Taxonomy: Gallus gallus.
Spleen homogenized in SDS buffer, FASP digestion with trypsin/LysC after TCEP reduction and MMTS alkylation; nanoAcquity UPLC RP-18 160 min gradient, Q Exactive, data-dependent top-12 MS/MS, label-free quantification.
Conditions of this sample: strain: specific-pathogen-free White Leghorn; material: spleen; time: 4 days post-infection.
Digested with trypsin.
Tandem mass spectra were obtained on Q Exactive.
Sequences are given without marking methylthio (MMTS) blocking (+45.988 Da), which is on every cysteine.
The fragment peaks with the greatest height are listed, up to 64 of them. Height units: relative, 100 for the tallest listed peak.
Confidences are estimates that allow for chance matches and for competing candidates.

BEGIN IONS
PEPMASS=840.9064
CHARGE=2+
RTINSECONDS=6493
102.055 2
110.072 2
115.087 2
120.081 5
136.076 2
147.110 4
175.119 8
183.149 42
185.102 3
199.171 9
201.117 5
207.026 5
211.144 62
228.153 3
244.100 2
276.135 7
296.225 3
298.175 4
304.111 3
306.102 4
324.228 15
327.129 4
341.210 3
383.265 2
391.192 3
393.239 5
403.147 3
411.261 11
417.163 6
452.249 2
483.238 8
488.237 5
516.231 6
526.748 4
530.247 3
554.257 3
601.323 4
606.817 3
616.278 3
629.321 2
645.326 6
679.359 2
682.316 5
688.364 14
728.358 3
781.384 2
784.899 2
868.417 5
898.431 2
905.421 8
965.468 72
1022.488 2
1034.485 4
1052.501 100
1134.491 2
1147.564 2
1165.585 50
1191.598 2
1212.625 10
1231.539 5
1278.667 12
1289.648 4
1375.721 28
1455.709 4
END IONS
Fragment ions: 175.119 y1 | 391.192 y3 | 554.257 y4 | 682.316 y5 | 781.384 y6 | 868.417 y7 | 965.468 y8 | 483.238 y8(2+) | 1052.501 y9 | 1165.585 y10 | 1278.667 y11 | 1375.721 y12 | 688.364 y12(2+) | 207.026 b2 | 403.147 b4 | 516.231 b5 | 629.321 b6 | 1034.485 y9-18 | 1147.564 y10-18 | 679.359 y12-18(2+) | 488.237 a5 | 601.323 a6 | 183.149 PL-28 internal | 211.144 PL internal | 298.175 ISP internal | 324.228 PLI internal | 411.261 PLIS internal | 102.055 E immonium | 136.076 Y immonium
Proposed peptide: CGVPLISPSVQYSER [99%]
Elemental formula: C72H117N19O23S2
Calculated mass: 1679.8011 Da
Error: -1.7 ppm
Matched intensity: 78%
Bond coverage: 12 of 14
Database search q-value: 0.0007
Observed mass: 1679.798 Da
Termini: one end was not made by the enzyme